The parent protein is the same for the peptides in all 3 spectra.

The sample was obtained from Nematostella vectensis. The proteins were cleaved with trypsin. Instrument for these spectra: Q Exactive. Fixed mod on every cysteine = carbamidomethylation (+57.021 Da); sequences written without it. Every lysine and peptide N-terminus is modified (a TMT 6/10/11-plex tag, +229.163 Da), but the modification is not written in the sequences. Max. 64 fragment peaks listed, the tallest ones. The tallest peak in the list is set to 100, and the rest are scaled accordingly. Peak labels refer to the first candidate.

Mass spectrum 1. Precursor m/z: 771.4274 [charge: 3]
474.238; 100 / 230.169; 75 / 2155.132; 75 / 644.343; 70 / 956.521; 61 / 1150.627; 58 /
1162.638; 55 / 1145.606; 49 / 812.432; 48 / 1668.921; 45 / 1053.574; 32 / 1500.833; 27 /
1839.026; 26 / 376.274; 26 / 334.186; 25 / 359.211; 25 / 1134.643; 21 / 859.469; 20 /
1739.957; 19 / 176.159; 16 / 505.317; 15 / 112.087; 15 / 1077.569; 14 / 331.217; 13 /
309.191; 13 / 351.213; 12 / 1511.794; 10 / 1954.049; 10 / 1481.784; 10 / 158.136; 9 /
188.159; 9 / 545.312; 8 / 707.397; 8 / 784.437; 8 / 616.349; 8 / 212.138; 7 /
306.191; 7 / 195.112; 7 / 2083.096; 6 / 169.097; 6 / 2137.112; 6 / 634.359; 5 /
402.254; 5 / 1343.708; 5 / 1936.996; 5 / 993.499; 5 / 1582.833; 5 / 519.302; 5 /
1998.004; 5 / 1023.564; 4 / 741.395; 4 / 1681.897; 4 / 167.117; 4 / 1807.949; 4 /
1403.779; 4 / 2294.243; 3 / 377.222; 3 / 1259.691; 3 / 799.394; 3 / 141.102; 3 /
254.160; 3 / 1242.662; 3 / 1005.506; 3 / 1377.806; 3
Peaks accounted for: Imm-R-NH3 = 112.087 | internal AP-CO = 141.102 | internal PP-CO = 167.117 | internal AP = 169.097 | internal PP = 195.112 | whole tag = 230.169 | internal PR = 254.160 | a1 = 331.217 | internal PPR = 351.213 | b1 = 359.211 | y1 = 376.274 | b2 = 474.238 | y2 = 505.317 | internal PAPPR = 519.302 | a3 = 545.312 | y3-H2O = 616.349 | y3 = 634.359 | b4 = 644.343 | b5 = 741.395 | a6 = 784.437 | b6 = 812.432 | y5 = 859.469 | y6 = 956.521 | y7 = 1053.574 | a9 = 1134.643 | b9-NH3 = 1145.606 | y8 = 1150.627 | b9 = 1162.638 | b10-NH3 = 1242.662 | b10 = 1259.691 | y10 = 1403.779 | y11 = 1500.833 | y13 = 1668.921 | y14 = 1739.957 | b15 = 1807.949 | y15 = 1839.026 | b16 = 1936.996 | y16 = 1954.049
First choice: EDVAPAPPRPPPPQEEK
Certainty: 99%
Other contenders: none

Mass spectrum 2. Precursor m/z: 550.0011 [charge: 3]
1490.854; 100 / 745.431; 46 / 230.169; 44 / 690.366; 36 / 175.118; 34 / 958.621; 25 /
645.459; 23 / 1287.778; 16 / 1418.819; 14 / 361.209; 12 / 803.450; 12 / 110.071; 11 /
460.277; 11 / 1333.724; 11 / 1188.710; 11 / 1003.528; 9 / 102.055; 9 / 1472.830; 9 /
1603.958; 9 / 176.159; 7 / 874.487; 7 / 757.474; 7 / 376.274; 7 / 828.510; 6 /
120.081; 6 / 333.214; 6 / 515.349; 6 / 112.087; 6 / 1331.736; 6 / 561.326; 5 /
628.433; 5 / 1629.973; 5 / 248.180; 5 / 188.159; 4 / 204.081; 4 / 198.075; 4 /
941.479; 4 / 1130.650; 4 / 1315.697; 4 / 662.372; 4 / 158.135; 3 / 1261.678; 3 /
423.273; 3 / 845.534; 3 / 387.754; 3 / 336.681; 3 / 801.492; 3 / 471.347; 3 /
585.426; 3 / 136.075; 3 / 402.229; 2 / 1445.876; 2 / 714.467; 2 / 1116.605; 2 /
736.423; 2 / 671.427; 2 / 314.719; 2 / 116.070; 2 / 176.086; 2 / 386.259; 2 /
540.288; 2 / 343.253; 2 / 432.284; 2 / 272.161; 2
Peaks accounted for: Imm-E = 102.055 | Imm-R-NH3 = 112.087 | y1 = 175.118 | whole tag = 230.169 | y3-NH3 2+ = 314.719 | a1 = 333.214 | b1 = 361.209 | y4 2+ = 387.754 | y5 2+ = 423.273 | a2 = 432.284 | b2 = 460.277 | internal LK = 471.347 | y2-NH3 = 515.349 | b3 = 561.326 | y3-NH3 = 628.433 | y3 = 645.459 | a4 = 662.372 | internal AELK = 671.427 | b4 = 690.366 | y4-NH3 = 757.474 | b5 = 803.450 | y5-NH3 = 828.510 | y5 = 845.534 | b6 = 874.487 | y6 = 958.621 | b7 = 1003.528 | b8 = 1116.605 | y8 = 1188.710 | y9 = 1287.778
First choice: MVTELAELKR
Certainty: 99%
Other contenders: none

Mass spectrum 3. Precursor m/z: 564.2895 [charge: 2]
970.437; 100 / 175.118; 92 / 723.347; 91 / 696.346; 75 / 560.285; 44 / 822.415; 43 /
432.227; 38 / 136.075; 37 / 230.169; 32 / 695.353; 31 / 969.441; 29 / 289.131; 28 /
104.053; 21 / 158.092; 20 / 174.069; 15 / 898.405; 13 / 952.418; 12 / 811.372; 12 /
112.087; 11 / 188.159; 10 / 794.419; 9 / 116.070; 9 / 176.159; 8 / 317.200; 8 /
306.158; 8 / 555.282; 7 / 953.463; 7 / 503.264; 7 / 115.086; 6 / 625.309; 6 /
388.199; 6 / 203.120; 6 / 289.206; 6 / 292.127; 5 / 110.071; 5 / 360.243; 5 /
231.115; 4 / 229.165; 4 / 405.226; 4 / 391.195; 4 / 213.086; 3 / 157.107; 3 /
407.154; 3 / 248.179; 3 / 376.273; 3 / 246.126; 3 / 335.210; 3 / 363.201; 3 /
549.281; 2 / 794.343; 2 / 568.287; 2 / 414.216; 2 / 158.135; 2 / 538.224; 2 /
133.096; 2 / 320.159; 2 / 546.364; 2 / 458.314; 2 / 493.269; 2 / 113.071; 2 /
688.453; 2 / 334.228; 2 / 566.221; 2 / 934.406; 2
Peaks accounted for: Imm-M = 104.053 | Imm-R-NH3 = 112.087 | Imm-Y = 136.075 | y1-H2O = 157.107 | y1-NH3 = 158.092 | y1 = 175.118 | internal VM-CO = 203.120 | whole tag = 230.169 | internal VM = 231.115 | y2-NH3 = 289.131 | a1 = 289.206 | internal AGY = 292.127 | y2 = 306.158 | b1 = 317.200 | internal GYV = 320.159 | y3-NH3 = 388.199 | internal AGYV = 391.195 | y3 = 405.226 | internal DAGY = 407.154 | b2-H2O = 414.216 | b2 = 432.227 | b3 = 503.264 | precursor-H2O 2+ = 555.282 | b4 = 560.285 | y4 = 568.287 | y5 = 625.309 | a5 = 695.353 | y6 = 696.346 | b5 = 723.347 | y7-NH3 = 794.343 | a6 = 794.419 | y7 = 811.372 | b6 = 822.415 | b7 = 953.463
First choice: SDAGYVMR
Certainty: 99%
Other contenders: none

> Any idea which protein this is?
Vinculin (NEMVEDRAFT_v1g245872, A7SKI3).

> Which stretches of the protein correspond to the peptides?
MVTELAELKR (440-449), EDVAPAPPRPPPPQEEK (744-760), SDAGYVMR (888-895).

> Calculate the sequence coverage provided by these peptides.
The sequence coverage is 35 of 901 residues, equal to 4%.